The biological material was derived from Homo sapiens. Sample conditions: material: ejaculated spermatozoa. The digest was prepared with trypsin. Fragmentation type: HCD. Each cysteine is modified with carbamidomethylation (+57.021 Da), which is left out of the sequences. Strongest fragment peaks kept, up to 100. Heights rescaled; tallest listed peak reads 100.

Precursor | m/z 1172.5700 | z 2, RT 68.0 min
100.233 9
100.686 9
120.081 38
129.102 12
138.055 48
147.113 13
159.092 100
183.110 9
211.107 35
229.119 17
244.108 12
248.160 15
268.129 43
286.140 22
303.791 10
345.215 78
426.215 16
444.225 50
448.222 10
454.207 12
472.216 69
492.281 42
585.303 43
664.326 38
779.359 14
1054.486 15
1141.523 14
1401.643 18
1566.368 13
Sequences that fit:
1) [+42.0106]-VSGWLQTEFLSFQDGDFPTK (very likely)
Modified residues: acetylation on the N-terminus
Mass error: +8.3 ppm
Share of listed intensity explained: 83%
Backbone bonds with an ion: 12 of 19
Order not fixed by the main ion series: V1-S2, Q6-L10, F12-Q13, G15-D16
Fragment annotation: y1 at 147.11, y2 at 248.16, y3 at 345.22, y4 at 492.28, y6 at 664.33, y7 at 779.36, y9 at 1054.49, y10 at 1141.52, b2 at 229.12, b3 at 286.14, b4 at 472.22, b5 at 585.30, y1-H2O at 129.10, b2-H2O at 211.11, b3-H2O at 268.13, b4-H2O at 454.21, a4 at 444.23, GW internal at 244.11, imm F at 120.08, imm W at 159.09